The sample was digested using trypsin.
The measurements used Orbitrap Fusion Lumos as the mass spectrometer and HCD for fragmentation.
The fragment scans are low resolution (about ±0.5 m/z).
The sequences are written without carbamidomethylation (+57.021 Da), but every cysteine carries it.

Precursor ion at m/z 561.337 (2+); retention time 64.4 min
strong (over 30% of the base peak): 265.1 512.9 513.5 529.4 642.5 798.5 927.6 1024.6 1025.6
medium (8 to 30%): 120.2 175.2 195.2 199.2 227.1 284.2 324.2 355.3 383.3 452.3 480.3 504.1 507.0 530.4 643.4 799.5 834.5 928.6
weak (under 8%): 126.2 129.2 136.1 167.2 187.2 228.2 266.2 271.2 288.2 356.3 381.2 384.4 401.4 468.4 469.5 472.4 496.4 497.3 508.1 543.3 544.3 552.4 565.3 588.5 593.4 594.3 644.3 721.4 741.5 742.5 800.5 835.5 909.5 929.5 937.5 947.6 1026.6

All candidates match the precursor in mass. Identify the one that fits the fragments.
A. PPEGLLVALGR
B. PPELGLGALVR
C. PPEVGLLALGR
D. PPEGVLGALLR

PPEGVLGALLR, labeled D. Matching the b and y ions to the spectrum gives 10 for A, 8 for B, 13 for C and 20 for D.

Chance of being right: 99%
Fragment ions: 175.2 [y1] | 288.2 [y2] | 401.4 [y3] | 472.4 [y4] | 529.4 [y5] | 265.1 [y5++] | 642.5 [y6] | 741.5 [y7] | 798.5 [y8] | 927.6 [y9] | 1024.6 [y10] | 512.9 [y10++] | 195.2 [b2] | 324.2 [b3] | 381.2 [b4] | 480.3 [b5] | 593.4 [b6] | 721.4 [b8] | 834.5 [b9] | 947.6 [b10] | 271.2 [y2-NH3] | 383.3 [y3-H2O] | 504.1 [y10-H2O++] | 167.2 [a2] | 452.3 [a5] | 552.4 [p-H2O++] | 530.4 [y5 isotope] | 643.4 [y6 isotope] | 742.5 [y7 isotope] | 799.5 [y8 isotope] | 835.5 [b9 isotope] | 928.6 [y9 isotope] | 1025.6 [y10 isotope]